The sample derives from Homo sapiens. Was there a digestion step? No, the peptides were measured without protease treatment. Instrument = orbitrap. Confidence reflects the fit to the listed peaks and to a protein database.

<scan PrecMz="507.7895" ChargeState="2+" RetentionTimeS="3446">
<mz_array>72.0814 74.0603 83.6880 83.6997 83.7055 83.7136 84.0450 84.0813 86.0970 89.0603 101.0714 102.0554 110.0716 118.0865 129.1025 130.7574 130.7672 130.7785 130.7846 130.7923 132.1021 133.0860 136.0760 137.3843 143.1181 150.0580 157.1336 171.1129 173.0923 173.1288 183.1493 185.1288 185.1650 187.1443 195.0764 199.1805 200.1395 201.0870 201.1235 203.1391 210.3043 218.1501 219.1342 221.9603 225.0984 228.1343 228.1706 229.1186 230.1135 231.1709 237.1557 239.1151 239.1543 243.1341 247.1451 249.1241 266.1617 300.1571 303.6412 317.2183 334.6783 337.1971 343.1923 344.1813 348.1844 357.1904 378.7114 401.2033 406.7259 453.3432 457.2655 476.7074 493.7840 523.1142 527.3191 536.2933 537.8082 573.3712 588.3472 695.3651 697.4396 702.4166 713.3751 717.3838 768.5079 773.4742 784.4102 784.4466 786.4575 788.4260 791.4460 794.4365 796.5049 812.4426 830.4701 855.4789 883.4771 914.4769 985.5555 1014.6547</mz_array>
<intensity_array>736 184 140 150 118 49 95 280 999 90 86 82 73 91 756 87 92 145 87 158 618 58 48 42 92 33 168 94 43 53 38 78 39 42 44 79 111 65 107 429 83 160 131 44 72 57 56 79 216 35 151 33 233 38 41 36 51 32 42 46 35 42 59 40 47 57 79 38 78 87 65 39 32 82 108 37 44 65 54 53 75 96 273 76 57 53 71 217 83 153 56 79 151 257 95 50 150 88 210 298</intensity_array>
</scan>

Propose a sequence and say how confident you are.
KHAQTFVAL (0.99)

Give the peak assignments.
y1 +L	132.1021
y2 +A	203.1391
b2 +KH	266.1617
b3 +A	337.1971
b6 +QTF	713.3751
b6^2+	357.1904
b7 +V	812.4426
b7^2+	406.7259
b8 +A	883.4771
y2-H2O	185.1288
b6-H2O	695.3651
b6-H2O^2+	348.1844
b7-H2O	794.4365
a7	784.4466
a8	855.4789
Imm-V	72.0814
Imm-T	74.0603
Imm-Q-NH3	84.0450
Imm-K-NH3	84.0813
Imm-L/I	86.0970
Imm-Q	101.0714
Imm-H	110.0716

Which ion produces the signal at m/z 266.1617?
What appears at m/z 266.1617 is b2, namely the first 2 residues (KH), charge 1+.

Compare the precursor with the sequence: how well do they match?
Calculated m/z 507.7902 implies an error of -1.3 ppm.

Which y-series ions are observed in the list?
y1 and y2.